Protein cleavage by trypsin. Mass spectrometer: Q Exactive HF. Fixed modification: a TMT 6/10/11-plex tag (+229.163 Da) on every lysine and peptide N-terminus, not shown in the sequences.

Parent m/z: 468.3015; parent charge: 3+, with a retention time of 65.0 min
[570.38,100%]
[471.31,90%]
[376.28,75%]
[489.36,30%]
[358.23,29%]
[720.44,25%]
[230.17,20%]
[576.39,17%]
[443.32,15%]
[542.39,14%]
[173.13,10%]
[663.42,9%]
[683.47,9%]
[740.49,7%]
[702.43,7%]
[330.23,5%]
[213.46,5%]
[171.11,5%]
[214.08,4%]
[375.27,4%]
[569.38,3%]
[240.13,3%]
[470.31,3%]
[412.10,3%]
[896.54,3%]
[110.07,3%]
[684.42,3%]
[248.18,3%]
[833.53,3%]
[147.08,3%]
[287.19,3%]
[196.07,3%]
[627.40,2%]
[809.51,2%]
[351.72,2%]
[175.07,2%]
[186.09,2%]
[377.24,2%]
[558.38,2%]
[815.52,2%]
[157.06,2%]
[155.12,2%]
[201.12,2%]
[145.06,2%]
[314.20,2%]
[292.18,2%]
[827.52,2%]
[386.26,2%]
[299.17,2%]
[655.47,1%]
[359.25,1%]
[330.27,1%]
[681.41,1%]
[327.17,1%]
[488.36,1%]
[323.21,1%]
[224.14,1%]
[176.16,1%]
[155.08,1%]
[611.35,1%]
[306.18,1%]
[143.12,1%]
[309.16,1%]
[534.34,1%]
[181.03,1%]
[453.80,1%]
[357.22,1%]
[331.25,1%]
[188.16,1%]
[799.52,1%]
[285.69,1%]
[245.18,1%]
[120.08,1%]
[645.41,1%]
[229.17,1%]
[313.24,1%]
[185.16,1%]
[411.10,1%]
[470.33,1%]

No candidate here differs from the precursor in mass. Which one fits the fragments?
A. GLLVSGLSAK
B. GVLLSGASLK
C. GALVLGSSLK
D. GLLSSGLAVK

C, peptide GALVLGSSLK.

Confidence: 99%
What each peak is: 570.38 b4, 471.31 b3, 376.28 y1, 489.36 y2, 358.23 b2, 720.44 y5, 230.17 tag ion, 576.39 y3, 443.32 a3, 542.39 a4, 173.13 int(SL-CO), 663.42 y4, 683.47 b5, 740.49 b6, 702.43 y5-H2O, 330.23 a2, 171.11 int(LG), 896.54 b8-H2O, 833.53 y6, 147.08 int(SS-CO), 287.19 b1, 809.51 b7-H2O, 351.72 y5-H2O^2, 175.07 int(SS), 558.38 y3-H2O, 815.52 y6-H2O, 157.06 int(SS-H2O), 201.12 int(SL), 145.06 int(GS), 827.52 b7, 655.47 a5, 359.25 y1-NH3, 323.21 y4-H2O^2, 143.12 int(LG-CO), 799.52 a7, 245.18 y2^2, 645.41 y4-H2O